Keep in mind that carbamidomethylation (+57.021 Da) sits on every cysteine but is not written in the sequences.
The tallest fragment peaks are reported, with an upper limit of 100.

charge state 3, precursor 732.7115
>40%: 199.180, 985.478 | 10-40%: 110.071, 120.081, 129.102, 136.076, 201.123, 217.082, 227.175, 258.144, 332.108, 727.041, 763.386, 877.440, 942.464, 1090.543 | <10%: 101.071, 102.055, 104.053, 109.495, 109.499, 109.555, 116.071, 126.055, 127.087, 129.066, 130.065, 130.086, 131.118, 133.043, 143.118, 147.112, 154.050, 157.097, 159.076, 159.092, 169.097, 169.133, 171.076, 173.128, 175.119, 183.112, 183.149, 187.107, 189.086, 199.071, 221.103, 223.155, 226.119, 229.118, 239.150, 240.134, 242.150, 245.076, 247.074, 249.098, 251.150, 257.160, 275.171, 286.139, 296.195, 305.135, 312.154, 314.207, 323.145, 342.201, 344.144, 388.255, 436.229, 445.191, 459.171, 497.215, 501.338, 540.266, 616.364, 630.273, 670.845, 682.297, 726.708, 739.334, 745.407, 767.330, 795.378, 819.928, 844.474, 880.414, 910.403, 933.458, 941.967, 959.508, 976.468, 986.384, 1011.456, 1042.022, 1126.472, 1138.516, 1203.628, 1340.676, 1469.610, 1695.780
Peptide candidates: {"LLSEDLGQHLMDVEDLLQK": "99%"}
Modified residues: none; Mass error: -0.8 ppm; Matched intensity: 78%; Bond coverage: 17 of 18; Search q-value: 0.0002
Annotated peaks:
101.071  Imm-Q
102.055  Imm-E
104.053  Imm-M
110.071  Imm-H
129.102  y1-H2O
130.086  y1-NH3
147.112  y1
173.128  internal-LS-CO
183.112  internal-LS-H2O
189.086  internal-SE-CO
199.071  internal-SE-H2O
199.180  a2
201.123  internal-LS
217.082  internal-SE
223.155  internal-HL-CO
227.175  b2
229.118  internal-DL
242.150  internal-LQ
245.076  internal-ED
247.074  internal-MD
251.150  internal-HL
257.160  y2-H2O
258.144  y2-NH3
275.171  y2
286.139  internal-DLG
296.195  b3-H2O
314.207  b3
323.145  internal-GQH
332.108  internal-SED
342.201  internal-DLL
344.144  internal-DVE
388.255  y3
436.229  internal-LGQH
445.191  internal-LSED
459.171  internal-DVED
497.215  internal-HLMD
501.338  y4
540.266  b5-H2O
616.364  y5
670.845  y11²⁺
726.708  prec-H2O³⁺
727.041  prec-NH3³⁺
745.407  y6
763.386  y13²⁺
819.928  y14²⁺
844.474  y7
877.440  y15²⁺
933.458  y16-NH3²⁺
941.967  y16²⁺
942.464  y16²⁺ M+1
959.508  y8
976.468  b9-NH3
985.478  y17²⁺
1042.022  y18²⁺
1090.543  y9
1203.628  y10
1340.676  y11
1695.780  b15

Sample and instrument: The analysed material came from Brugia malayi. Experimental condition: material: microfilariae; time: microfilariae; treatment: PNGase F deglycosylation in 18O water; extract: total tryptic peptides (no enrichment). Enzyme: trypsin. Instrument and fragmentation method: Q Exactive, HCD.